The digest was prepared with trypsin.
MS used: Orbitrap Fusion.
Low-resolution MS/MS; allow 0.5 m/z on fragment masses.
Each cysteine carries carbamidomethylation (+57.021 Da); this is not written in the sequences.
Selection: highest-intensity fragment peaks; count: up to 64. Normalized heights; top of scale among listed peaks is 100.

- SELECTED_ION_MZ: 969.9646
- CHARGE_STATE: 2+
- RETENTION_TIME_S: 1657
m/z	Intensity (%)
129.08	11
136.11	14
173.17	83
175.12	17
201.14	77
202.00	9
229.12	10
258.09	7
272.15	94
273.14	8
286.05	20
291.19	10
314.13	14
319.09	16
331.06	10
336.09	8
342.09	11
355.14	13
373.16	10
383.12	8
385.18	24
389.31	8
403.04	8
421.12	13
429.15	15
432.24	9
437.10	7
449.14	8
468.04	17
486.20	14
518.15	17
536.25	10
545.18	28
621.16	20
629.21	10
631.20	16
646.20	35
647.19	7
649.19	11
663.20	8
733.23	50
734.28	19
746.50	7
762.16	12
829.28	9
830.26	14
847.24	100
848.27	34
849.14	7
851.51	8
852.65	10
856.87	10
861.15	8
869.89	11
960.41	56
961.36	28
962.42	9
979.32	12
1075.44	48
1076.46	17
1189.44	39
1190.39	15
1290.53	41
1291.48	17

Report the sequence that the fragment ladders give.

The precursor at m/z 969.9646, charge 2+, has a neutral mass of 1937.915 Da.

The y series goes from the C-terminus, and its starting value is water plus a proton (19.018):
y1 175.12: +156.10 = R
y2 272.15: +97.03 = P
y3 385.18: +113.03 = L/I
y4 545.18: +160.00 = C(+57.02)
y5 646.20: +101.02 = T
y6 733.23: +87.03 = S
y7 847.24: +114.01 = N
y8 960.41: +113.17 = L/I
y9 1075.44: +115.03 = D
y10 1189.44: +114.00 = N
y11 1290.53: +101.09 = T
Step from the final y ion to the whole peptide (MH+): 648.39 = an unread stretch

Start at 1.007 (a proton) and follow the b series from the N-terminus:
b2 201.14: +200.13 = a gap consistent with A + E, or L/I + S, or T + V
b3 314.13: +112.99 = L/I
b4 429.15: +115.02 = D
b5 486.20: +57.05 = G
b6 649.19: +162.99 = Y
b 979.32: +330.13 = an unread stretch

Result: <200.13>LDGYTNDLNSTCLPR, incomplete where a mass is shown. Read L as L or I.

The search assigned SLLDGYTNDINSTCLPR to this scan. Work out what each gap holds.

200.13 Da is SL, whose residues add up to 200.116.
Whole peptide: calculated 1937.915 Da, measured 1937.915.

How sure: 0.99
Explained peaks:
* 847.24 = y7
* 272.15 = y2
* 173.17 = a2
* 201.14 = b2
* 960.41 = y8
* 733.23 = y6
* 1075.44 = y9
* 1290.53 = y11
* 1189.44 = y10
* 646.20 = y5
* 848.27 = y7 13C
* 545.18 = y4
* 385.18 = y3
* 286.05 = a3
* 621.16 = a6
* 734.28 = y6 13C
* 1291.48 = y11 13C
* 1076.46 = y9 13C
* 175.12 = y1
* 631.20 = b6-H2O
* 1190.39 = y10 13C
* 429.15 = b4
* 136.11 = Imm-Y
* 486.20 = b5
* 830.26 = y7-NH3
* 314.13 = b3
* 979.32 = b9
* 869.89 = y15^2
* 649.19 = b6
* 629.21 = y5-NH3
* 829.28 = y7-H2O
* 647.19 = y5 13C